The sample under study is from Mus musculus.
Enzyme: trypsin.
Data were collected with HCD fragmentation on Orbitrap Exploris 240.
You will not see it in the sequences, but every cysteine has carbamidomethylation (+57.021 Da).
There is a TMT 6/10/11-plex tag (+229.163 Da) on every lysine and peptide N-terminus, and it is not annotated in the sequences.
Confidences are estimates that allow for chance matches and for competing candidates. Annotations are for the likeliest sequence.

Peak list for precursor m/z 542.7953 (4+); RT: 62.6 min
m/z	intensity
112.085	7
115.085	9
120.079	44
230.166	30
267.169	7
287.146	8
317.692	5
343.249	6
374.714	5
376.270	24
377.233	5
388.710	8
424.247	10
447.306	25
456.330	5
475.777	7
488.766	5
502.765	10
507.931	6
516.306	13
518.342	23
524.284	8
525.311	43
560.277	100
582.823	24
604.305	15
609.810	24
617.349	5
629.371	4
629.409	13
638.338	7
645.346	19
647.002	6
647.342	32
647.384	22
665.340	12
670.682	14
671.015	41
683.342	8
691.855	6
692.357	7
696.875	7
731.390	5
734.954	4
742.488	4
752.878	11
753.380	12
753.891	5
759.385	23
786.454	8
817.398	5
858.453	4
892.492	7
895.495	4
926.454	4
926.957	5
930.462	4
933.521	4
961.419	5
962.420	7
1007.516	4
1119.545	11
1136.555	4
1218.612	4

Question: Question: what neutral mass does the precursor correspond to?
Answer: It comes to 2167.152 Da, via (m/z − 1.00728) × 4.

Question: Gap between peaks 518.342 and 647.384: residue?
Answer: For a gap of 129.042, the match is glutamate (E), with residue mass 129.043.

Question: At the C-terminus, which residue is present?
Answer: That is lysine (K).

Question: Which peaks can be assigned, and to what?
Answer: 376.270 is y1; 447.306 is y2; 518.342 is y3; 647.384 is y4; 475.777 is y6++; 525.311 is y7++; 582.823 is y8++; 647.342 is y9++; 696.875 is y10++; 753.891 is y11++; 377.233 is b1; 267.169 is b2++; 388.710 is b4++; 502.765 is b6++; 1119.545 is b7; 560.277 is b7++; 1218.612 is b8; 609.810 is b8++; 683.342 is b9++; 507.931 is b10+++; 629.371 is y4-H2O; 786.454 is y5-NH3; 933.521 is y6-NH3; 638.338 is y9-H2O++; 516.306 is b2-NH3; 645.346 is b3-NH3; 759.385 is b4-NH3; 858.453 is b5-NH3; 752.878 is b10-NH3++; 817.398 is b11-NH3++; 112.085 is immonium R-NH3; 120.079 is immonium F; 230.166 is whole tag; 753.380 is b10-NH3++ isotope

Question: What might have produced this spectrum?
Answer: FRENVEDVFREAAK (firm, 99%)

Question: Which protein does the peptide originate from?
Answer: Rho-related GTP-binding protein RhoF (Rhof, Q8BYP3), residues 177 to 190.

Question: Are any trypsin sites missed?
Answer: 2 skipped, after R2 and R10.

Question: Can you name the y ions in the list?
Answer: y1, y2, y3, y4, y6, y7, y8, y9, y10 and y11.

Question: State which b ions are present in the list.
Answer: b1, b2, b4, b6, b7, b8, b9 and b10.